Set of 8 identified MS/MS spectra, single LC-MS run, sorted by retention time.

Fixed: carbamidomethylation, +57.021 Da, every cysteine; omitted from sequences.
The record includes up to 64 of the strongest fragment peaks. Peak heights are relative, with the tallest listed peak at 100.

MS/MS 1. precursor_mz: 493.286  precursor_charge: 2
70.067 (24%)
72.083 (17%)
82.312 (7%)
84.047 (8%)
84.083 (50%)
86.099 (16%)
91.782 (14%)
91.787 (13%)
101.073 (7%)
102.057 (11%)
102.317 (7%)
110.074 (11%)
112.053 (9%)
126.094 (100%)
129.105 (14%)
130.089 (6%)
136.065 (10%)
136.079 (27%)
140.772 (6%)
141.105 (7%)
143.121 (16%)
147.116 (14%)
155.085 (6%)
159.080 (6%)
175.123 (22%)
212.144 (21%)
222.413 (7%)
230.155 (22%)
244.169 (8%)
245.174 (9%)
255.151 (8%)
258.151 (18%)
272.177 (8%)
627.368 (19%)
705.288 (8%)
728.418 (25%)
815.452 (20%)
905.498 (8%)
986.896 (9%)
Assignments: 272.177 -> y2, 728.418 -> y6, 627.368 -> b6, 70.067 -> P immonium, 86.099 -> L/I immonium
Likeliest peptide: GSLRRGSPR (good)
Molecular formula: C39H72N18O12
Explained intensity: 15%
Bond coverage: 3 of 8
Taxon: Mus musculus
Order not shown by the fragments: G1-L3, R4-G6, P8-R9

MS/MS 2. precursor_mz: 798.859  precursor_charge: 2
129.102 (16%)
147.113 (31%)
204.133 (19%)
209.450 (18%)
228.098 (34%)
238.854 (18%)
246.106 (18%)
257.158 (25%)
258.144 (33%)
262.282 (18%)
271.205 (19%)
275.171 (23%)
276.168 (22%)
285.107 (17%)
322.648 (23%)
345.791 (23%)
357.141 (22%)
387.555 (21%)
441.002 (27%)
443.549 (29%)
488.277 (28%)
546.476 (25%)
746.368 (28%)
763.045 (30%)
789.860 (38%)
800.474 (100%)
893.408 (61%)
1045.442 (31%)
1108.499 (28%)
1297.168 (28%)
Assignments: 147.113 -> y1, 275.171 -> y2, 488.277 -> y4, 746.368 -> y6, 893.408 -> y7, 246.106 -> b3, 129.102 -> y1-H2O, 257.158 -> y2-H2O, 258.144 -> y2-NH3, 228.098 -> b3-H2O, 357.141 -> b4-H2O, 789.860 -> p-H2O²⁺
Likeliest peptide: SGTEDTLM(ox)EENVQK (good)
Molecular formula: C63H105N17O29S
Explained intensity: 42%
Bond coverage: 6 of 13
Taxon: Mus musculus
Order not shown by the fragments: S1-T3, E4-L7, N11-V12

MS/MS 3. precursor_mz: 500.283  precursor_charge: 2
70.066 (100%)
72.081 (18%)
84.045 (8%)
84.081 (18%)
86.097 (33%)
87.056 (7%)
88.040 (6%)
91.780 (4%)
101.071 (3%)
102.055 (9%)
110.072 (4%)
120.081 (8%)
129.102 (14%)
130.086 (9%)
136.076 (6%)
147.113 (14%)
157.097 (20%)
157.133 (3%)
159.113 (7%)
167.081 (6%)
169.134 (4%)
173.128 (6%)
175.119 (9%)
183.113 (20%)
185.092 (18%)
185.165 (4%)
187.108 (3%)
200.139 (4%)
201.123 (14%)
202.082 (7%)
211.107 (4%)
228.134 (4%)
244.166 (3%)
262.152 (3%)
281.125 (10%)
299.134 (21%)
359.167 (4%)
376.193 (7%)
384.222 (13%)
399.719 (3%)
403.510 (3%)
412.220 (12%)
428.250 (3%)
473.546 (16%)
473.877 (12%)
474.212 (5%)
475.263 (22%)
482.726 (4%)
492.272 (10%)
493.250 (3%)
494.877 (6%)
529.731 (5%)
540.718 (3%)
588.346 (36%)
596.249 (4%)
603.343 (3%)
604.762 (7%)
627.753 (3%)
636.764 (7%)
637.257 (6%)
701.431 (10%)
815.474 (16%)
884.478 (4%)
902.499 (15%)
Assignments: 175.119 -> y1, 262.152 -> y2, 376.193 -> y3, 475.263 -> y4, 588.346 -> y5, 701.431 -> y6, 815.474 -> y7, 902.499 -> y8, 185.092 -> b2, 299.134 -> b3, 412.220 -> b4, 359.167 -> y3-NH3, 167.081 -> b2-H2O, 281.125 -> b3-H2O, 157.097 -> a2, 384.222 -> a4, 200.139 -> internal NI-CO, 202.082 -> internal SN, 228.134 -> internal NI, 428.250 -> internal SNIL, 70.066 -> P immonium, 72.081 -> V immonium, 86.097 -> L/I immonium, 87.056 -> N immonium
Likeliest peptide: PSNILVNSR (good)
Molecular formula: C42H74N14O14
Explained intensity: 59%
Bond coverage: 8 of 8
Order not shown by the fragments: none

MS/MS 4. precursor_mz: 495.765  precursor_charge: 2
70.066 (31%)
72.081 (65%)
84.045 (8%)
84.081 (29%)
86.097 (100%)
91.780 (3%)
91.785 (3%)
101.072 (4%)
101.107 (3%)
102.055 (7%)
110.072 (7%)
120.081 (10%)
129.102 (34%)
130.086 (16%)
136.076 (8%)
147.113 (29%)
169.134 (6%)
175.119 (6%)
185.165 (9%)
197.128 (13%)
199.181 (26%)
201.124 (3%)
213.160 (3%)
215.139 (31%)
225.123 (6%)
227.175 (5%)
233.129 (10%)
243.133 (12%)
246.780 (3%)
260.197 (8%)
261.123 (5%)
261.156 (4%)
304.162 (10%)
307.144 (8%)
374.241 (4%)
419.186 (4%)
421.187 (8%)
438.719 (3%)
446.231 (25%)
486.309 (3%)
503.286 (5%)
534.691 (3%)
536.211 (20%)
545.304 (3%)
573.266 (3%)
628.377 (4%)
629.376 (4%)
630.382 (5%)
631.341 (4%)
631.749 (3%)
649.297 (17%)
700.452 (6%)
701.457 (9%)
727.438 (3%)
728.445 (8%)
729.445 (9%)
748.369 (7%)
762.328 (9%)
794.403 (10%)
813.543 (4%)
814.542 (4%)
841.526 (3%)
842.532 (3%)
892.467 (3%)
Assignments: 147.113 -> y1, 261.156 -> y3, 374.241 -> y4, 503.286 -> y5, 631.341 -> y6, 794.403 -> y7, 446.231 -> y8²⁺, 197.128 -> b2, 129.102 -> y1-H2O, 130.086 -> y1-NH3, 169.134 -> a2, 233.129 -> internal PY-CO, 261.123 -> internal PY, 70.066 -> P immonium, 72.081 -> V immonium, 84.045 -> E-H2O immonium, 84.081 -> K-NH3 immonium, 86.097 -> L/I immonium, 101.072 -> Q immonium, 101.107 -> K immonium, 102.055 -> E immonium, 136.076 -> Y immonium
Likeliest peptide: VPYQELGGK (firm)
Molecular formula: C45H71N11O14
Explained intensity: 58%
Bond coverage: 7 of 8
Taxon: Mus musculus
Order not shown by the fragments: none
Likely co-fragmented peptide: ELVLDNCK [z=2] - 243.133 -> b2, 307.144 -> y2, 421.187 -> y3, 536.211 -> y4, 649.297 -> y5, 748.369 -> y6

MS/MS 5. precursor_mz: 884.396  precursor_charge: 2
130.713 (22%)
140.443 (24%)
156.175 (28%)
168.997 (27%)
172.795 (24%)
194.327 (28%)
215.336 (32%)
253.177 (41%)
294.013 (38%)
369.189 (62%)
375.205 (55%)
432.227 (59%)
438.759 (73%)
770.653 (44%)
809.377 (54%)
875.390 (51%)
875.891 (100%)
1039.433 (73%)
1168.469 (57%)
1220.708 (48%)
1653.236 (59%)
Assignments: 375.205 -> y3, 432.227 -> y4, 369.189 -> b3, 809.377 -> b7, 1039.433 -> b9, 1168.469 -> b10, 875.390 -> p-H2O²⁺, 875.891 -> p-NH3²⁺
Likeliest peptide: RPDEVPDDDEPAGPMK (good)
Molecular formula: C73H114N20O29S
Explained intensity: 51%
Bond coverage: 6 of 15
Taxon: Mus musculus
Order not shown by the fragments: R1-D3, E4-D7, P11-A12, P14-K16

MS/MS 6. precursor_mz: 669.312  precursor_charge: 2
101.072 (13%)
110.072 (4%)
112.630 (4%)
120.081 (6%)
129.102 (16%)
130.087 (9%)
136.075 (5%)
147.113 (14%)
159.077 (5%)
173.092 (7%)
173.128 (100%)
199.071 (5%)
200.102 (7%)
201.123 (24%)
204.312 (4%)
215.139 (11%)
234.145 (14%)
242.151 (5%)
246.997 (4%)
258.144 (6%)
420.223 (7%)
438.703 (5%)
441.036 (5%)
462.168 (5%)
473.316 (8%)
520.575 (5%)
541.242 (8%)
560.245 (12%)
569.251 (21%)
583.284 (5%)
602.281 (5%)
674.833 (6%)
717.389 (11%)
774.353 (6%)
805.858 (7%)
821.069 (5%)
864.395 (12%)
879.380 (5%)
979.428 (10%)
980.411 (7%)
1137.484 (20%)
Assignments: 147.113 -> y1, 864.395 -> y8, 979.428 -> y9, 1137.484 -> y11, 569.251 -> y11²⁺, 201.123 -> b2, 602.281 -> b7, 129.102 -> y1-H2O, 130.087 -> y1-NH3, 560.245 -> y11-H2O²⁺, 173.128 -> a2, 159.077 -> internal SA
Likeliest peptide: LSASDAGVSGCWK (good)
Molecular formula: C56H88N16O20S
Explained intensity: 57%
Bond coverage: 5 of 12
Taxon: Mus musculus
Order not shown by the fragments: L1-S2, A3-S4, A6-G7, V8-W12

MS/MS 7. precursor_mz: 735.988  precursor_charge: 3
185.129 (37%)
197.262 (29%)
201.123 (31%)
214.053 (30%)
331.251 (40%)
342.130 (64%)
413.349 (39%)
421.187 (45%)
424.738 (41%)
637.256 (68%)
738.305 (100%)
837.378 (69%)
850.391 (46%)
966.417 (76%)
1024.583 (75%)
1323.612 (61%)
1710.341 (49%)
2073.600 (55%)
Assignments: 421.187 -> y3, 637.256 -> y5, 738.305 -> y6, 837.378 -> y7, 966.417 -> y8, 185.129 -> b2, 201.123 -> internal VT, 342.130 -> internal PDE
Likeliest peptide: AIEDEGGNPDEIEVTSECNK (good)
Molecular formula: C88H140N24O40S
Explained intensity: 51%
Bond coverage: 6 of 19
Taxon: Mus musculus
Order not shown by the fragments: A1-I2, E3-I12, S16-E17, C18-K20

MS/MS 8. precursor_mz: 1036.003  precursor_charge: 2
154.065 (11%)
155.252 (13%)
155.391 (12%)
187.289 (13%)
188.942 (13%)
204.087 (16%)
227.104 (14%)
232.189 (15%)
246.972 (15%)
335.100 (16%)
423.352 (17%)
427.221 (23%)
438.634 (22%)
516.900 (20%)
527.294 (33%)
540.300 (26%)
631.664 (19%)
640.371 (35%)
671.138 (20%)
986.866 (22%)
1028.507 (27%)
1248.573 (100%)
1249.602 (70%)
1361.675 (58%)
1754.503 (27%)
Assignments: 527.294 -> y5, 640.371 -> y6, 1028.507 -> y10, 1248.573 -> y12, 1361.675 -> y13, 427.221 -> internal PDTI, 540.300 -> internal PDTII
Likeliest peptide: GPEPDTIIGYSGEDLPSAPR (good)
Molecular formula: C90H139N23O33
Explained intensity: 46%
Bond coverage: 5 of 19
Taxon: Mus musculus
Order not shown by the fragments: G1-I7, G9-Y10, S11-D14, P16-R20

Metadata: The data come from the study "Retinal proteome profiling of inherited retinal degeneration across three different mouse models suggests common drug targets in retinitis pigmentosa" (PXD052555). Sample source (organism): Mus musculus. The sample: material: retina; genotype: Pde6b rd10 homozygous; health: retinitis pigmentosa model; time: postnatal day 38; setting: dark rearing to postnatal day 28, then cyclic light rearing for 9 days; sex: male. The digestion used trypsin. The instrument in this experiment was Q Exactive; ions were fragmented by HCD.